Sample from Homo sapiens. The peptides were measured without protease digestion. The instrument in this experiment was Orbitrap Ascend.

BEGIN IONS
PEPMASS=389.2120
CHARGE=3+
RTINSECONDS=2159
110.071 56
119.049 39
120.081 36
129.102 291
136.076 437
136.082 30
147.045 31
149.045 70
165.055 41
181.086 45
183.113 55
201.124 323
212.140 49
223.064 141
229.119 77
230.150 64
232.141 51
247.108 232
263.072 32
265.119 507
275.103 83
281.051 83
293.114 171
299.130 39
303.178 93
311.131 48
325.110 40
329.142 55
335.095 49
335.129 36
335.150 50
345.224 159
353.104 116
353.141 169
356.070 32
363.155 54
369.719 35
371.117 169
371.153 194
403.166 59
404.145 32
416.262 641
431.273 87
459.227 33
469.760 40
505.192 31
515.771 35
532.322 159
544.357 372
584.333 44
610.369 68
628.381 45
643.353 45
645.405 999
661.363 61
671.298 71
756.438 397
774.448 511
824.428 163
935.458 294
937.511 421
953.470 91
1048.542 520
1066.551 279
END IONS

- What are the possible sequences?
  VEYETKAGRI (99%)

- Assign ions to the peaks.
  136.076,imm. Y
201.124,a(2)
212.140,int TK-H2O
229.119,b(2)
230.150,int TK
265.119,int EY-CO
275.103,int EY-H2O
293.114,int EY
345.224,y(3)
416.262,y(4)
544.357,y(5)
628.381,y(6)-NH3
645.405,y(6)
756.438,y(7)-H2O
774.448,y(7)
937.511,y(8)
1048.542,y(9)-H2O
1066.551,y(9)

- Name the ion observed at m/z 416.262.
  m/z 416.262 is labelled y(4), which refers to the last 4 residues (AGRI), charge 1+.

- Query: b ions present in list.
  b2.